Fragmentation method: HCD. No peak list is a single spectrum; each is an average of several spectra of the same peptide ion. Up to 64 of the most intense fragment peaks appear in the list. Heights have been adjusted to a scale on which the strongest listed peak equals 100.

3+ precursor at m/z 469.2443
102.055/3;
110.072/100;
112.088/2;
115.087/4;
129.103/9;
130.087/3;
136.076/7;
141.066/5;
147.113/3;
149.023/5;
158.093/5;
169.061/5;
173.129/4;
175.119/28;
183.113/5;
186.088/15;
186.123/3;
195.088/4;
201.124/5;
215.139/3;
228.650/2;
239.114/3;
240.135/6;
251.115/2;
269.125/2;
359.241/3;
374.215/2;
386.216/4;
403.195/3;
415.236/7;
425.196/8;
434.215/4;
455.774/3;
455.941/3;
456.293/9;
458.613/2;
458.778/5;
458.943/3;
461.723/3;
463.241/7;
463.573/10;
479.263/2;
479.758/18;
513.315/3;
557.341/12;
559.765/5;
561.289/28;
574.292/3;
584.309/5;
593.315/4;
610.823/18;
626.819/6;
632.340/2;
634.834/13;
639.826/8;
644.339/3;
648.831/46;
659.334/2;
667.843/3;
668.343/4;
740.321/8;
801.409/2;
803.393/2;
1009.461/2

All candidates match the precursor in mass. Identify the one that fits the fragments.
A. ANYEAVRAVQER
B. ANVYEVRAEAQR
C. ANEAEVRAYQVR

B - ANVYEVRAEAQR. For the b and y ions, the match counts are 4 for A, 9 for B and 4 for C.

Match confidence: 99%
Labelled peaks: 102.06: immonium E | 112.09: immonium R-NH3 | 136.08: immonium Y | 158.09: a2 | 169.06: b2-NH3 | 175.12: y1 | 186.09: b2 | 374.22: y3 | 415.24: y7++ | 463.24: parent-H2O+++ | 463.57: parent-NH3+++ | 479.76: y8++ | 561.29: y9++ | 574.29: y5 | 610.82: y10++ | 659.33: y11-NH3++ | 667.84: y11++ | 668.34: y11++ 13C